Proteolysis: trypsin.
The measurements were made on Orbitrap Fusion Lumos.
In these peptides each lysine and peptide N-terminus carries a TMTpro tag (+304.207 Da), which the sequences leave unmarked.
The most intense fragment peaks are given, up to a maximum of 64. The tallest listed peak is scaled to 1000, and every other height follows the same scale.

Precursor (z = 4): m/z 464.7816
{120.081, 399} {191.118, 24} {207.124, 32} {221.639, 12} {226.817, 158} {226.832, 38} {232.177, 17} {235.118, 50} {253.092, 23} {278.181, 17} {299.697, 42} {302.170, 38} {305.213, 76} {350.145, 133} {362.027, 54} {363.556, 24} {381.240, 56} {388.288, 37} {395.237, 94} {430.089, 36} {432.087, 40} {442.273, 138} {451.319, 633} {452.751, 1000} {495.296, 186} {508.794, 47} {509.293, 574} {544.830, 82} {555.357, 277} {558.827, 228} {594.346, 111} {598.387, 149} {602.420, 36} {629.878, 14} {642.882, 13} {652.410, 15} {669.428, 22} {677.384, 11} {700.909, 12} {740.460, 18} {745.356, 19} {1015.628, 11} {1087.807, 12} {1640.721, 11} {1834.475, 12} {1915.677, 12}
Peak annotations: 451.319 y1 +K | 598.387 y2 +F | 299.697 y2²⁺ | 669.428 y3 +A | 740.460 y4 +A | 442.273 b1 +H | 221.639 b1²⁺ | 555.357 b2 +L | 278.181 b2²⁺ | 652.410 b3 +P | 395.237 b4²⁺ +H | 452.751 b5²⁺ +D | 302.170 b5³⁺ | 509.293 b6²⁺ +L | 558.827 b7²⁺ +V | 594.346 b8²⁺ +A | 207.124 PH-CO internal | 235.118 PH internal | 253.092 HD internal | 350.145 PHD internal | 120.081 imm F | 305.213 cleaved tag
Best match: HLPHDLVAAFK, 99%
Modifications: only the fixed ones; Error: +0.4 ppm; Intensity explained: 81%; Bond coverage: 10 of 10; Precursor neutral mass: 1855.097 Da; Stretches of unproven order: none